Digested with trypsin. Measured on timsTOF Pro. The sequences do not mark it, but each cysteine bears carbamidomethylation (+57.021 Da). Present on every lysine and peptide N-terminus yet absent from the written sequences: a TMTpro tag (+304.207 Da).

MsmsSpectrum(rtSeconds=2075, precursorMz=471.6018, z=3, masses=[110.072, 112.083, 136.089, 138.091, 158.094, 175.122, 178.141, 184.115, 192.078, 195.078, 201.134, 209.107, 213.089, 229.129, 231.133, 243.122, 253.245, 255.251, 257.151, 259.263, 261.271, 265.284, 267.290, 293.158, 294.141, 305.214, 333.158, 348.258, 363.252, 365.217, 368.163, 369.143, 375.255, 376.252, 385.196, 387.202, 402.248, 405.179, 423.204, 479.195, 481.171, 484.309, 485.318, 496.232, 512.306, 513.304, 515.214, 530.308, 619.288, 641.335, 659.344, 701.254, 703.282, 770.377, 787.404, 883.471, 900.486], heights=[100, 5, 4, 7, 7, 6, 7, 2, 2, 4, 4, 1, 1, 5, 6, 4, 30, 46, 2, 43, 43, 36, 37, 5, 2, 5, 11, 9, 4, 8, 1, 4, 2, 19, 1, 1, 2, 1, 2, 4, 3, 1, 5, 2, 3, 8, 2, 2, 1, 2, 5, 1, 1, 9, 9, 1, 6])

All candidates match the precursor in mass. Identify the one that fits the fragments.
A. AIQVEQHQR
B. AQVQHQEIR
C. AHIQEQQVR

The answer is AHIQEQQVR, option C. Matched b and y ion counts: 2 for A, 2 for B and 8 for C.

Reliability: 0.99
Peak annotations: 110.072 = imm(H) | 376.252 = b(1) | 787.404 = y(6) | 348.258 = a(1) | 770.377 = y(6)-NH3 | 513.304 = b(2) | 158.094 = y(1)-NH3 | 175.122 = y(1) | 900.486 = y(7) | 485.318 = a(2) | 305.214 = cleaved tag | 659.344 = y(5) | 530.308 = y(4) | 641.335 = y(5)-H2O | 402.248 = y(3) | 385.196 = y(6)-H2O 2+ | 883.471 = y(7)-NH3